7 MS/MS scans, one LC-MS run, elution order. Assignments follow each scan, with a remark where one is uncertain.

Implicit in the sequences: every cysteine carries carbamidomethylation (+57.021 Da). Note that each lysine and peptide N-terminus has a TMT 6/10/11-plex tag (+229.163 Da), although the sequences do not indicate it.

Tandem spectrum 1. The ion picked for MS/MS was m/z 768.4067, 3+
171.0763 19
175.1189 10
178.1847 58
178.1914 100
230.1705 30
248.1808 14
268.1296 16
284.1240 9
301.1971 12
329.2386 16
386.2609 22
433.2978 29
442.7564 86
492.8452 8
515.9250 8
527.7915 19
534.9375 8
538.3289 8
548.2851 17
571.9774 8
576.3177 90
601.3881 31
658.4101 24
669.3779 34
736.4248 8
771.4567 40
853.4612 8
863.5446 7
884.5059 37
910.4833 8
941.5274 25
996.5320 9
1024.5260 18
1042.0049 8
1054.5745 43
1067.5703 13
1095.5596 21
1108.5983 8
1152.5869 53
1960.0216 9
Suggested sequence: VGP(+15.99)P(+15.99)GPSGNAGPP(+15.99)GP(+15.99)P(+15.99)GPAGK (prob. 0.70) or none of these (prob. 0.30)
Measured neutral mass: 2302.198 Da
Assigned peaks: 433.2978: y2 +GK, 601.3881: y4 +PA, 301.1971: y4^2, 658.4101: y5 +G, 771.4567: y6 +P(+15.99), 884.5059: y7 +P(+15.99), 442.7564: y7^2, 941.5274: y8 +G, 1054.5745: y9 +P(+15.99), 527.7915: y9^2, 576.3177: y10^2 +P, 329.2386: b1 +V, 386.2609: b2 +G, 669.3779: b5 +P(+15.99)P(+15.99)G, 853.4612: b7 +PS, 910.4833: b8 +G, 1024.5260: b9 +N, 1095.5596: b10 +A, 1152.5869: b11 +G, 996.5320: a9, 1067.5703: a10, 171.0763: int(GP(+15.99)), 268.1296: int(P(+15.99)GP), 284.1240: int(GP(+15.99)P(+15.99)), 230.1705: whole tag

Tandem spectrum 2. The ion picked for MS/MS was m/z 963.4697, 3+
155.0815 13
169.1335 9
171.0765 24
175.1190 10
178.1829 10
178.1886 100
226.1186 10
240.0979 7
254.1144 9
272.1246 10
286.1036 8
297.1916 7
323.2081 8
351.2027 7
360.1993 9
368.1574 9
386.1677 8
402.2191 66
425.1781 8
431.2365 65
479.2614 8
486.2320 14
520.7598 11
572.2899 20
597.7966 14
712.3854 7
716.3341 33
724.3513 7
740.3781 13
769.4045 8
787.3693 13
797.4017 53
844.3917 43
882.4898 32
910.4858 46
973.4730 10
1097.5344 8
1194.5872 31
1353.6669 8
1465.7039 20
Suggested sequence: GDP(+15.99)GPAGLP(+15.99)GSQGAP(+15.99)GTPGPVGAP(+15.99)GDAGQR (prob. 0.75) or none of these (prob. 0.25)
Measured neutral mass: 2887.387 Da
Assigned peaks: 175.1190: y1 +R, 360.1993: y3 +GQ, 431.2365: y4 +A, 716.3341: y7 +P(+15.99)GD, 787.3693: y8 +A, 844.3917: y9 +G, 520.7598: y11^2 +PV, 1097.5344: y12 +G, 1194.5872: y13 +P, 597.7966: y13^2, 1465.7039: y16 +P(+15.99)GT, 402.2191: b2 +GD, 572.2899: b4 +P(+15.99)G, 740.3781: b6 +PA, 797.4017: b7 +G, 910.4858: b8 +L, 724.3513: y16-18^2, 712.3854: a6, 769.4045: a7, 882.4898: a8, 155.0815: int(GP), 171.0765: int(P(+15.99)G), 226.1186: int(GPA), 254.1144: int(P(+15.99)GT-18), 272.1246: int(P(+15.99)GT), 286.1036: int(DP(+15.99)G), 351.2027: int(PGPV), 386.1677: int(P(+15.99)GSQ), 479.2614: int(PGPVGA)

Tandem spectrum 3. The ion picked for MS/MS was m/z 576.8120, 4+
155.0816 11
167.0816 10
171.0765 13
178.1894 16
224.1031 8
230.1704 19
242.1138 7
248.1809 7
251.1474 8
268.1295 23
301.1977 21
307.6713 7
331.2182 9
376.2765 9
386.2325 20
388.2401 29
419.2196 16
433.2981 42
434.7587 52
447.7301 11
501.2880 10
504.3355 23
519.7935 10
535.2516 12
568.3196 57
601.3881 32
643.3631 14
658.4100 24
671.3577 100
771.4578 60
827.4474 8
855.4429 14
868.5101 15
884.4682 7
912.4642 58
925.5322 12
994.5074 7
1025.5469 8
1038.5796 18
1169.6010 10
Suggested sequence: TGP(+15.99)P(+15.99)GPSGISGPP(+15.99)GPP(+15.99)GPAGK (prob. 0.75) or none of these (prob. 0.25)
Measured neutral mass: 2303.219 Da
Assigned peaks: 376.2765: y1 +K, 433.2981: y2 +G, 504.3355: y3 +A, 601.3881: y4 +P, 301.1977: y4^2, 658.4100: y5 +G, 771.4578: y6 +P(+15.99), 386.2325: y6^2, 868.5101: y7 +P, 434.7587: y7^2, 925.5322: y8 +G, 1038.5796: y9 +P(+15.99), 519.7935: y9^2, 568.3196: y10^2 +P, 331.2182: b1 +T, 388.2401: b2 +G, 501.2880: b3 +P(+15.99), 671.3577: b5 +P(+15.99)G, 855.4429: b7 +PS, 912.4642: b8 +G, 1025.5469: b9 +I, 1169.6010: b11 +SG, 643.3631: a5, 827.4474: a7, 884.4682: a8, 155.0816: int(GP), 171.0765: int(GP(+15.99)), 224.1031: int(GPS-18), 242.1138: int(GPS), 268.1295: int(P(+15.99)GP), 535.2516: int(PP(+15.99)GPP(+15.99)G), 230.1704: whole tag

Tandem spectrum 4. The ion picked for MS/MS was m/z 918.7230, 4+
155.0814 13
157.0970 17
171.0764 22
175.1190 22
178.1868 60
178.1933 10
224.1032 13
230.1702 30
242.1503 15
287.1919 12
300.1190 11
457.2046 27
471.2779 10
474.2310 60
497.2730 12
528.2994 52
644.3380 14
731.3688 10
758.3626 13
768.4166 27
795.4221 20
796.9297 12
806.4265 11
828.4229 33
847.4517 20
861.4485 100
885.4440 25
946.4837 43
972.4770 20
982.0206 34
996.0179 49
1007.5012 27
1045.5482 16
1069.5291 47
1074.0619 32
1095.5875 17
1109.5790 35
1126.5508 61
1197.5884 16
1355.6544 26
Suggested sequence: GPSGPP(+15.99)GPDGNKGEP(+15.99)GVVGAVGTAGPSGPSGLP(+15.99)GER (prob. 0.70) or none of these (prob. 0.30)
Measured neutral mass: 3670.863 Da
Assigned peaks: 175.1190: y1 +R, 474.2310: y4 +P(+15.99)GE, 644.3380: y6 +GL, 731.3688: y7 +S, 828.4229: y8 +P, 885.4440: y9 +G, 972.4770: y10 +S, 1069.5291: y11 +P, 1126.5508: y12 +G, 1197.5884: y13 +A, 1355.6544: y15 +GT, 287.1919: b1 +G, 471.2779: b3 +PS, 528.2994: b4 +G, 795.4221: b7 +PP(+15.99)G, 1007.5012: b9 +PD, 768.4166: b12^2 +GNK, 796.9297: b13^2 +G, 861.4485: b14^2 +E, 946.4837: b16^2 +P(+15.99)G, 996.0179: b17^2 +V, 1045.5482: b18^2 +V, 1074.0619: b19^2 +G, 1109.5790: b20^2 +A, 457.2046: y4-17, 155.0814: int(GP), 157.0970: int(GV), 171.0764: int(P(+15.99)G), 300.1190: int(GEP(+15.99)), 497.2730: int(P(+15.99)GVVGA), 230.1702: whole tag

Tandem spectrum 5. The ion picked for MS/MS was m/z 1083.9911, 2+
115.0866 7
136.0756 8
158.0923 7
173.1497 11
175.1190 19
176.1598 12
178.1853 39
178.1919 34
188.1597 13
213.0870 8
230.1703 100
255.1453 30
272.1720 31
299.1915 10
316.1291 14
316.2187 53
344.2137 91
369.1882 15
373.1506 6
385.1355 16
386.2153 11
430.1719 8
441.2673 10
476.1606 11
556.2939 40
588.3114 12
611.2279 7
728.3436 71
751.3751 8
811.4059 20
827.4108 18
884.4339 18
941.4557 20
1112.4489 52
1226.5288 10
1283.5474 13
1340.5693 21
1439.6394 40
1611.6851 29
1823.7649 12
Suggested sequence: NPDGDVGGPW(+31.99)CYTTNPR (prob. 0.90)
Mods: dioxidation on W10; Measured neutral mass: 2165.968 Da
Assigned peaks: 175.1190: y1 +R, 272.1720: y2 +P, 386.2153: y3 +N, 588.3114: y5 +TT, 751.3751: y6 +Y, 1226.5288: y9 +PW(+31.99)C, 1283.5474: y10 +G, 1340.5693: y11 +G, 1439.6394: y12 +V, 1611.6851: y14 +GD, 1823.7649: y16 +PD, 344.2137: b1 +N, 441.2673: b2 +P, 556.2939: b3 +D, 728.3436: b5 +GD, 827.4108: b6 +V, 884.4339: b7 +G, 941.4557: b8 +G, 158.0923: y1-17, 255.1453: y2-17, 369.1882: y3-17, 1112.4489: y8-17, 316.2187: a1, 213.0870: int(PD), 316.1291: int(PW(+31.99)), 373.1506: int(GPW(+31.99)), 385.1355: int(PDGD), 430.1719: int(GGPW(+31.99)), 476.1606: int(PW(+31.99)C), 136.0756: Imm-Y, 230.1703: whole tag

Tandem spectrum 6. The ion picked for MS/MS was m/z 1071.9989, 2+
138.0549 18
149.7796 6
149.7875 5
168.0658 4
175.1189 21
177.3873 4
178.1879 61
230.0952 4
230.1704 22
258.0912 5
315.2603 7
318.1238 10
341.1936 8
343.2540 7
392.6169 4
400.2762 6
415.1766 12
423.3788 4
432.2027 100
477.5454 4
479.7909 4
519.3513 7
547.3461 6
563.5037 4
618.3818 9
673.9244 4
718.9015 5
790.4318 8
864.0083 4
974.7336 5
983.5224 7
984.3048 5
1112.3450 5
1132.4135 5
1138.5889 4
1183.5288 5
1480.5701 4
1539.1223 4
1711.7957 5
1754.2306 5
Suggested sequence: LGFAGDGYQCSPIDPCR at M+1 (prob. 0.80) or LGFAGDGYQ(+0.98)CSPIDPCR (prob. 0.15)
Measured neutral mass: 2141.983 Da (M+1 peak)
Assigned peaks (first sequence): 175.1189: y1 +R, 432.2027: y3 +PC, 343.2540: b1 +L, 400.2762: b2 +G, 547.3461: b3 +F, 618.3818: b4 +A, 790.4318: b6 +GD, 318.1238: y2-17, 415.1766: y3-17, 315.2603: a1, 519.3513: a3, 230.0952: int(PC-28), 258.0912: int(PC), 230.1704: whole tag

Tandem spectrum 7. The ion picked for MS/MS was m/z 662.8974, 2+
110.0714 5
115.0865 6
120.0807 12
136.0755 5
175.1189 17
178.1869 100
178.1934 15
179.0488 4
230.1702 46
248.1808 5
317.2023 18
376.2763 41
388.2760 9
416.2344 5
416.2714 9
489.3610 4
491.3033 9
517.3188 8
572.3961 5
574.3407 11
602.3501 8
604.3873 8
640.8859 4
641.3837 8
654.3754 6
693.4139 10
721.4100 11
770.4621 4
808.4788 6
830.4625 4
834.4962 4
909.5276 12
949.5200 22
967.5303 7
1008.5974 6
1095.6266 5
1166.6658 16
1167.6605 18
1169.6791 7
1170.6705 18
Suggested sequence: SVTGFLDK (prob. 0.99)
Mods: only the fixed ones; Measured neutral mass: 1323.780 Da
Assigned peaks: 376.2763: y1 +K, 491.3033: y2 +D, 604.3873: y3 +L, 808.4788: y5 +GF, 909.5276: y6 +T, 1008.5974: y7 +V, 317.2023: b1 +S, 416.2714: b2 +V, 517.3188: b3 +T, 574.3407: b4 +G, 721.4100: b5 +F, 834.4962: b6 +L, 949.5200: b7 +D, 388.2760: a2, 693.4139: a5, 120.0807: Imm-F, 230.1702: whole tag

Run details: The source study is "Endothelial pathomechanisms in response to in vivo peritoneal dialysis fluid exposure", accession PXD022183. organism=Homo sapiens. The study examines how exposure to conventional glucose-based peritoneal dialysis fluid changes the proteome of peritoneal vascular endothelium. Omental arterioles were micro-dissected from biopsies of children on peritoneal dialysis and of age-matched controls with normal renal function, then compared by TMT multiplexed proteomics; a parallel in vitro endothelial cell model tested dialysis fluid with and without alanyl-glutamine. Proteolysis: trypsin. Peptides were fragmented with HCD and the spectra were recorded on Q Exactive.